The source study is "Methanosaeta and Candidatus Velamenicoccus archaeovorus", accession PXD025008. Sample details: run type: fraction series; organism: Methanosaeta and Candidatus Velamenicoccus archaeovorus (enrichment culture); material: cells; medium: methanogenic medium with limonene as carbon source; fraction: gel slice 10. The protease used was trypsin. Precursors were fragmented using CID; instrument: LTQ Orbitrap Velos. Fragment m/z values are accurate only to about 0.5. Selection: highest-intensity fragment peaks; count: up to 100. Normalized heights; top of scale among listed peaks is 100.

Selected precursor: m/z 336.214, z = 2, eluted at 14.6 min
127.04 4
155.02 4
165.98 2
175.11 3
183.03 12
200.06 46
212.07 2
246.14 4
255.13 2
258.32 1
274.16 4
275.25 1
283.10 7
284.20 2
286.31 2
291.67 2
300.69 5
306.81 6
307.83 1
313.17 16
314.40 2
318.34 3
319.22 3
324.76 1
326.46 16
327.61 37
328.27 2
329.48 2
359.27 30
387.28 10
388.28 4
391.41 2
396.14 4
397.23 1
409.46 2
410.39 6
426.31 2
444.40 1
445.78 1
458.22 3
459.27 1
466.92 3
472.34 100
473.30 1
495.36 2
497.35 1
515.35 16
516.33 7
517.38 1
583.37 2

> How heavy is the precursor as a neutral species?
670.413 Da; that is (m/z − 1.00728) times 2.

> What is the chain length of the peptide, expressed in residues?
The peptide is 7 residues long.

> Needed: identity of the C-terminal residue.
R, arginine.

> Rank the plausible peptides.
AGALLAR (very likely, 95%)

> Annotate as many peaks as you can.
175.11	y1
183.03	b3-NH3
200.06	b3
246.14	y2
300.69	y6++
313.17	b4
327.61	p-H2O++
359.27	y3
426.31	b5
472.34	y4
473.30	y4 M+1

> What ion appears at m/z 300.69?
The annotation at m/z 300.69 is y6++, which stands for the last 6 residues (GALLAR), charge 2+.

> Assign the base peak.
The identity of the m/z 472.34 peak is y4: the last 4 residues (LLAR), charge 1+.